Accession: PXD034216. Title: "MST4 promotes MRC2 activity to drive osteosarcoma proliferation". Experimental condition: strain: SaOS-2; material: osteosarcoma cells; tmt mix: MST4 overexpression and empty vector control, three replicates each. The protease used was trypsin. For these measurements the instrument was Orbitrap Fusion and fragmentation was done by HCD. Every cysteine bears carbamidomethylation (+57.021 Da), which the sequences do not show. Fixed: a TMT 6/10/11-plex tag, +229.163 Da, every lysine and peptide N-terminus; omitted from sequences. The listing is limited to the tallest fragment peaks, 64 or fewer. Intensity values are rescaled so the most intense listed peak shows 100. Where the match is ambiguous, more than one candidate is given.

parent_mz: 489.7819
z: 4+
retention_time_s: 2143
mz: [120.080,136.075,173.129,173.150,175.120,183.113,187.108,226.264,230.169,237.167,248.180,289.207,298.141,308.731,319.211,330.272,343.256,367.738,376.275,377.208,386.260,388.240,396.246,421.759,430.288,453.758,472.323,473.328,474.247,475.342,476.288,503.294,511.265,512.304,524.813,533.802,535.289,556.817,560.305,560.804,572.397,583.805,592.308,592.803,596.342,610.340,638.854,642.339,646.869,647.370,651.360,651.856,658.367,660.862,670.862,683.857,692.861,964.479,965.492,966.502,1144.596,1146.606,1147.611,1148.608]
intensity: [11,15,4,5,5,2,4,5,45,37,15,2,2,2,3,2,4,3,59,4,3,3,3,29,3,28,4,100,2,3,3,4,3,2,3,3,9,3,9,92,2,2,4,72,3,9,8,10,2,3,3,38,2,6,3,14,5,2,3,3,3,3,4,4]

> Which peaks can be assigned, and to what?
376.275 = y1 +K, 473.328 = y2 +P, 237.167 = y2++, 572.397 = y3 +V, 377.208 = b1 +M(ox), 367.738 = b2++ +K, 396.246 = b3++ +G, 453.758 = b4++ +D, 535.289 = b5++ +Y, 592.803 = b6++ +D, 642.339 = b7++ +V, 692.861 = b8++ +T, 1147.611 = y8-H2O, 1148.608 = y8-NH3, 583.805 = b6-H2O++, 683.857 = b8-H2O++, 136.075 = imm(Y), 230.169 = whole tag

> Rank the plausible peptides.
M(ox)KGDYDVTVPK 99%

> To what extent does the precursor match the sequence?
The calculated m/z equals 489.7824; accordingly, the error equals -1.1 ppm.

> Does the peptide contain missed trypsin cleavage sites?
Count: 1. Location: after K2.